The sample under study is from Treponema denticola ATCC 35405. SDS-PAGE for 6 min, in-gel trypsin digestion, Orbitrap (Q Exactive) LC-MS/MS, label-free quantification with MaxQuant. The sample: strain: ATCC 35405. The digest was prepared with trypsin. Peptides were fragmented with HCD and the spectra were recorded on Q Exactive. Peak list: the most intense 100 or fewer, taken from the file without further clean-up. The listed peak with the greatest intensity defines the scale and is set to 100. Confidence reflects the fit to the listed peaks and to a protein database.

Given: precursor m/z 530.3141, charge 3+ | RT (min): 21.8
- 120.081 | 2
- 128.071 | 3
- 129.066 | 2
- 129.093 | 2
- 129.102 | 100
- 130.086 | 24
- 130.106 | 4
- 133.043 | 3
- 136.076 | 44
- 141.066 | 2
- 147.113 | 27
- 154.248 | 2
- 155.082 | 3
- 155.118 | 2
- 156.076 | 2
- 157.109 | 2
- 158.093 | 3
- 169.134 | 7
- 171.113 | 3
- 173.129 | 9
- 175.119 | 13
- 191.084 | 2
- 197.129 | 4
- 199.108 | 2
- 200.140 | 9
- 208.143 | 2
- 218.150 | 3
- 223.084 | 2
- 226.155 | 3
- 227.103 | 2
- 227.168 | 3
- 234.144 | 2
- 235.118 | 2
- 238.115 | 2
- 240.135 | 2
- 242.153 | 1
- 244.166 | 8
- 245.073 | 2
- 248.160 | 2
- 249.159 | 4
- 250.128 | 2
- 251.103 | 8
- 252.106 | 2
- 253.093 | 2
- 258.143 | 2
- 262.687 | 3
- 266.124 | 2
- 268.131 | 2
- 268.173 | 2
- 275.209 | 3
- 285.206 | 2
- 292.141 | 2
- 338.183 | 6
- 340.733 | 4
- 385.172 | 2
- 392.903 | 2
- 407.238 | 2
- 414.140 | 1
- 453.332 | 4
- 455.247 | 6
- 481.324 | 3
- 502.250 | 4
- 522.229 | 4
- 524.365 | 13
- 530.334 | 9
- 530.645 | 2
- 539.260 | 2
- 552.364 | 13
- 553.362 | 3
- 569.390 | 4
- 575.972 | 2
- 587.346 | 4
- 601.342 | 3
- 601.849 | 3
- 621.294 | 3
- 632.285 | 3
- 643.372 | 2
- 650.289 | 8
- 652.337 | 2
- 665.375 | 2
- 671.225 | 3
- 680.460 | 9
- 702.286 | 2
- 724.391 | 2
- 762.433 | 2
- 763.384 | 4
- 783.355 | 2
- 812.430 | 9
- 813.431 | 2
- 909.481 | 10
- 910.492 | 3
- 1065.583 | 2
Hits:
* RKPVAKPGTEHQIK, probability 99%
Molecular formula: C70H121N23O19; Monoisotopic mass: 1587.9209 Da; Precursor error: -0.3 ppm; Matched intensity: 50%; Cleavages seen: 8 of 13; Protein: Glutamate synthase (NADPH), homotetrameric (gltA, Q73QN6); Location: 412-425; Organism: Treponema denticola; Stretches of unproven order: R1-K2, P3-V4, G8-H11
Assigned peaks:
  129.102 y1-H2O
  130.086 y1-NH3
  130.106 y1-H2O M+1
  147.113 y1
  285.206 b2
  340.733 b6 2+
  385.172 internal-PGTE
  453.332 a4
  455.247 y8 2+
  481.324 b4
  522.229 internal-PGTEH
  524.365 a5
  552.364 b5
  553.362 b5 M+1
  601.342 b11 2+
  601.849 b11 2+ M+1
  650.289 internal-PGTEHQ
  665.375 b12 2+
  680.460 b6
  812.430 y7
  813.431 y7 M+1
  909.481 y8
  910.492 y8 M+1